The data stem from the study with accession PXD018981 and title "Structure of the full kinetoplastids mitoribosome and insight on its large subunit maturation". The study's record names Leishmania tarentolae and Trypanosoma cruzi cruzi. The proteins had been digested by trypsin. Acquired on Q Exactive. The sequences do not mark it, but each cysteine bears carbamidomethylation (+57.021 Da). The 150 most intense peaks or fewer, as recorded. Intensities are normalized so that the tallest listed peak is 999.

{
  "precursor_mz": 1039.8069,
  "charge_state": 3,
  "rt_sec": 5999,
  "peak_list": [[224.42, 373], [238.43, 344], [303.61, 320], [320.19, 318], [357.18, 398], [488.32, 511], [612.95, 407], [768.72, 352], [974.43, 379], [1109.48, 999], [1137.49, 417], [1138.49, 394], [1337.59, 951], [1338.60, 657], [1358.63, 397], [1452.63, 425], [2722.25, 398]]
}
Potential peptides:
  KATETADAEGYTVDSLQDIM(ox)EDDDGGVKK	about even
Fragment ions:
357.18	internal LQD
488.32	y5
974.43	b10
1109.48	y10
1137.49	b11
1138.49	b11 iso1
1337.59	y12
1338.60	y12 iso1
1452.63	b14